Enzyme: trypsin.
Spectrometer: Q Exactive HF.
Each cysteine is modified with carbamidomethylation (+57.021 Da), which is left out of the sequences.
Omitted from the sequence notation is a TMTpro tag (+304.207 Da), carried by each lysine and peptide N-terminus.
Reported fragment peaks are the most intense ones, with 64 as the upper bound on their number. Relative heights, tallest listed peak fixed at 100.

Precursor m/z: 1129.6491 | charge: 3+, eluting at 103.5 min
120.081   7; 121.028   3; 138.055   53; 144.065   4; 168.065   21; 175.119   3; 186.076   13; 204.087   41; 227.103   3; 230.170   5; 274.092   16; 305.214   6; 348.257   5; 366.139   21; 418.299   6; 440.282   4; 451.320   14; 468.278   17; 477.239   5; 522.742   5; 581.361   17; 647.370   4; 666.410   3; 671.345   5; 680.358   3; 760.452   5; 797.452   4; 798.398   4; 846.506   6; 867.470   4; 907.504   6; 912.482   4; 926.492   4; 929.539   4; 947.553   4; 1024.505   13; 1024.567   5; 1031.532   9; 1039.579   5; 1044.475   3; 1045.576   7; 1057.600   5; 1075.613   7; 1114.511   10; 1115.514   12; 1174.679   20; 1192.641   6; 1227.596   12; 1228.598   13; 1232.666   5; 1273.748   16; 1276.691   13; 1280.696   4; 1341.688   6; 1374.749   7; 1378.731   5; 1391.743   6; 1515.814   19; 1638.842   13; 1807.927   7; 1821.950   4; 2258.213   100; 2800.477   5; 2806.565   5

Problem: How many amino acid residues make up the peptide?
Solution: Number of residues: 25.

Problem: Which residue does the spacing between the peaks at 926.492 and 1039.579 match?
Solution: The gap equals 113.087 and corresponds to leucine or isoleucine (L/I), which has a residue mass of 113.084.

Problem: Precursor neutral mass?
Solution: 3385.925 Da = 3 × (m/z − 1.00728).

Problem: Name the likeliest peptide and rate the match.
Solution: YLPPATQVVLISATLPHEILEMTNK
Estimated probability: 99%
Alternatives: none

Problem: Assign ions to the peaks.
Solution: [(305.214, "whole tag"), (440.282, "a1"), (451.320, "y1"), (468.278, "b1"), (581.361, "b2"), (666.410, "y3"), (797.452, "y4"), (846.506, "b5"), (926.492, "y5"), (929.539, "b6-H2O"), (947.553, "b6"), (1039.579, "y6"), (1057.600, "y16 2+"), (1075.613, "b7"), (1174.679, "b8"), (1273.748, "b9"), (1515.814, "y10"), (2806.565, "y23")]